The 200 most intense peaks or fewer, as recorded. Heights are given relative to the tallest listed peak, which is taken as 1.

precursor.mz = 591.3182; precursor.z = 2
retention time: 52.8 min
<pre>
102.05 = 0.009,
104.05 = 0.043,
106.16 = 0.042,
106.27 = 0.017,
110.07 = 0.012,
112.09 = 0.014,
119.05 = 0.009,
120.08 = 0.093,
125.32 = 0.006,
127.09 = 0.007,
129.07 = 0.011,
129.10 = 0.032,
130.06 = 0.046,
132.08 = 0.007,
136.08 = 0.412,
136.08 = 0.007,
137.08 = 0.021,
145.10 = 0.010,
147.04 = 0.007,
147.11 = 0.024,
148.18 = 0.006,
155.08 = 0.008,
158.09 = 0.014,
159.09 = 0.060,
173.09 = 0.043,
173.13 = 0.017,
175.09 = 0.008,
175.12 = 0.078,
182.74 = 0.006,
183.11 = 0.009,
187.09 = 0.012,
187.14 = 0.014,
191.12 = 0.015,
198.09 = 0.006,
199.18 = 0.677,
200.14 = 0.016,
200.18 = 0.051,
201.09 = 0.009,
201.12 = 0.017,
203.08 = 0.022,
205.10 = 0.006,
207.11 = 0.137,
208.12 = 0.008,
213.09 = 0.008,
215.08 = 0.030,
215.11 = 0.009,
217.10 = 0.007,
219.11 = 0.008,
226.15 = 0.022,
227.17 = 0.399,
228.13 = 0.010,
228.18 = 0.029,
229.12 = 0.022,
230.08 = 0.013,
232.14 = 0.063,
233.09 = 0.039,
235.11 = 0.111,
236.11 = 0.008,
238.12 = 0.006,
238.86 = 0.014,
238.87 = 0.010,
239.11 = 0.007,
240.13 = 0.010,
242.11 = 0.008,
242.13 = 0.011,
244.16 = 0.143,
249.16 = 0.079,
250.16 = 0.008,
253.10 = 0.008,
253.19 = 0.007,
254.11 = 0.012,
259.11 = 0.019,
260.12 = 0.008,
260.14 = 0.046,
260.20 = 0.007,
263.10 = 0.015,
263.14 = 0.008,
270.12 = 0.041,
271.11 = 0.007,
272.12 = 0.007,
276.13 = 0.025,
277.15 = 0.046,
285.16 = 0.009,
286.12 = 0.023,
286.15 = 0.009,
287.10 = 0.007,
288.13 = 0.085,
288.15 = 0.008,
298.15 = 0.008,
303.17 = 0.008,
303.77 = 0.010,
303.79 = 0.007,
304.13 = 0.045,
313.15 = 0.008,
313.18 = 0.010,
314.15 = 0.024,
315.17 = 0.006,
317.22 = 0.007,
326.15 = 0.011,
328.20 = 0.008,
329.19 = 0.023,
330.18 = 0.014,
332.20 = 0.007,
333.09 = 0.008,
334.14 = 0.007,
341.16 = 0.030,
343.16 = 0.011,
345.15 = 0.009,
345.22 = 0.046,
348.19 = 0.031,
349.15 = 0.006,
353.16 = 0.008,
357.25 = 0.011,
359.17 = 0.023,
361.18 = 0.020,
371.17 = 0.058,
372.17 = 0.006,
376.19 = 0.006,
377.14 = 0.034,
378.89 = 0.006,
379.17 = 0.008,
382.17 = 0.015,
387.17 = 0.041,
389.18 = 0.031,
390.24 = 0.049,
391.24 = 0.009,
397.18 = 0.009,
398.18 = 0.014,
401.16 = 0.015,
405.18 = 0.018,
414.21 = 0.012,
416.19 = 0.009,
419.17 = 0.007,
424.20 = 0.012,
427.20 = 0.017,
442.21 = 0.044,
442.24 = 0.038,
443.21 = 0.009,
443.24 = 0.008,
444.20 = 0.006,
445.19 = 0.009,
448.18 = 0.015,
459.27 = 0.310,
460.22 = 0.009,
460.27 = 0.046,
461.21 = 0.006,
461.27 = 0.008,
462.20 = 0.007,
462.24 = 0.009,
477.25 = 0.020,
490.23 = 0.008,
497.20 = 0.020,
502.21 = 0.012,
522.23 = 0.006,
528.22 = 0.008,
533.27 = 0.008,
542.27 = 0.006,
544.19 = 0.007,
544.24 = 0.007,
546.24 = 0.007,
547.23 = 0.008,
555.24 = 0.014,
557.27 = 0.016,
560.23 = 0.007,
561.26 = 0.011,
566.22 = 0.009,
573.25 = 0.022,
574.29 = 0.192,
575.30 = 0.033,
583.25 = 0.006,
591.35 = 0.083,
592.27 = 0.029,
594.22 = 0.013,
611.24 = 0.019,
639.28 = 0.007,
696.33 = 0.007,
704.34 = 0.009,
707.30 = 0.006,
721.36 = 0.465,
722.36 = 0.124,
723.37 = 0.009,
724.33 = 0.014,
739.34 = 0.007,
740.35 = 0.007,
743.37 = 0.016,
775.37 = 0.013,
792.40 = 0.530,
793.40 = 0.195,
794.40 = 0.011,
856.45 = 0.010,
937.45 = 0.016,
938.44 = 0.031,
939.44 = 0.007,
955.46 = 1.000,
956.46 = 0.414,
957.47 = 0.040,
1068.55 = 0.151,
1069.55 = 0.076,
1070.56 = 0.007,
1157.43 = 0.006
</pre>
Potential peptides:
1. ILYAFDNIGR, 99%
Mods: none; Monoisotopic mass: 1180.6241 Da; Mass error: -1.9 ppm; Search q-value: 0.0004; Measured neutral mass: 1180.622 Da
Peak labels: imm R-NH3 112.09, imm F 120.08, imm Y 136.08, imm Y isotope 137.08, y1-NH3 158.09, y1 175.12, int AF-CO 191.12, a2 199.18, int NI-CO 200.14, a2 isotope 200.18, int YA-CO 207.11, int YA-CO isotope 208.12, y2-NH3 215.11, int AF 219.11, b2 227.17, int NI 228.13, b2 isotope 228.18, int DN 230.08, y2 232.14, int YA 235.11, int YA isotope 236.11, int LY-CO 249.16, int LY-CO isotope 250.16, int FD 263.10, int LY 277.15, int NIG 285.16, y3-NH3 328.20, int AFD 334.14, int DNI 343.16, y3 345.22, int LYA 348.19, y6++ 361.18, int FDN 377.14, int YAF 382.17, b3 390.24, b3 isotope 391.24, y4-NH3 442.24, y4-NH3 isotope 443.24, int AFDN 448.18, y4 459.27, y4 isotope 460.27, y4 2nd isotope 461.27, int FDNI 490.23, int YAFD 497.20, y5-NH3 557.27, y5 574.29, y5 isotope 575.30, y6-NH3 704.34, y6 721.36, y6 isotope 722.36, y6 2nd isotope 723.37, y7-NH3 775.37, y7 792.40, y7 isotope 793.40, y7 2nd isotope 794.40, y8-H2O 937.45, y8-NH3 938.44, y8-NH3 isotope 939.44, y8 955.46, y8 isotope 956.46, y8 2nd isotope 957.47, y9 1068.55, y9 isotope 1069.55, y9 2nd isotope 1070.56

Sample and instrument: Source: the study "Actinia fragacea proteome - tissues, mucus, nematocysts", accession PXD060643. The sample was sourced from Actinia fragacea. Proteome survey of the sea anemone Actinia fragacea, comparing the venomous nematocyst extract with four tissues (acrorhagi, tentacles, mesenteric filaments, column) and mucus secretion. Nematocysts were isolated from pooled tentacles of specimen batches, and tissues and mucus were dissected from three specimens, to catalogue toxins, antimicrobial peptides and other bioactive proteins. Sample conditions: extract: SDT buffer protein extract, trypsin digest. Digestion protease: trypsin. MS/MS on Q Exactive HF, fragmentation by HCD.